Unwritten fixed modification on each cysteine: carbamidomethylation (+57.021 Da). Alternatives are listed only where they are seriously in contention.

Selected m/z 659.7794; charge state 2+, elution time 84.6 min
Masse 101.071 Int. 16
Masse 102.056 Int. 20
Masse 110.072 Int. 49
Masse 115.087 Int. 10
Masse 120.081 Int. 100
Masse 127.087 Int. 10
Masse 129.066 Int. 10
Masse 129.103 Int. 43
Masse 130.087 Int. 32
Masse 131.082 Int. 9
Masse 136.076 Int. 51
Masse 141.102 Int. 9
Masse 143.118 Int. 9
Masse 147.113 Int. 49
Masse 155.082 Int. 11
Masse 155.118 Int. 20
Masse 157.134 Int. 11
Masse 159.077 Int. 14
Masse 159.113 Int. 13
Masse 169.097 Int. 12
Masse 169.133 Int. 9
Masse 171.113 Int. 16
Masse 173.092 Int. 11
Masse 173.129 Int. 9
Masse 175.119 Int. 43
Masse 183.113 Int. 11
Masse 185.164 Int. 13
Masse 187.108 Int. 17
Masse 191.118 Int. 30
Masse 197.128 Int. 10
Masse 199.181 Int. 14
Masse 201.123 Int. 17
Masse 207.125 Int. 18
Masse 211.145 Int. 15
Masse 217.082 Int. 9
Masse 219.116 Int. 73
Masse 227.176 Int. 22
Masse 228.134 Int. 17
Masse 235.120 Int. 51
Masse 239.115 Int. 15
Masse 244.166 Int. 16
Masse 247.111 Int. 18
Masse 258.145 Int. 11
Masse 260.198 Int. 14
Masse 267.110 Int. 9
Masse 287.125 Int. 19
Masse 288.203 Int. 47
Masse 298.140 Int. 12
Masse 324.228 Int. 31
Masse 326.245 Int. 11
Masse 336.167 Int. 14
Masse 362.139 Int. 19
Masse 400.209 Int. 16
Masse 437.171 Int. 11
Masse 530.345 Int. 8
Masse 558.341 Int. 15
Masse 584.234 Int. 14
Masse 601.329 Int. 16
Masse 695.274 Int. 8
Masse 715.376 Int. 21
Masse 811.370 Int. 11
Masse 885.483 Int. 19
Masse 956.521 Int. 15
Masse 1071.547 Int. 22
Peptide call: not identified
Precursor neutral mass: 1317.544 Da

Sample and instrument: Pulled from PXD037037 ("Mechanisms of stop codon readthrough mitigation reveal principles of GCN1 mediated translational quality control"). The study's record names Caenorhabditis elegans and Homo sapiens. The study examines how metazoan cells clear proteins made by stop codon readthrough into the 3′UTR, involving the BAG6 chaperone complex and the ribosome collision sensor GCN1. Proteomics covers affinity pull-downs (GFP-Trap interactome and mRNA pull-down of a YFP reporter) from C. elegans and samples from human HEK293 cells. Protein cleavage by trypsin. The mass spectrometer used was Q Exactive HF, with HCD as the fragmentation method.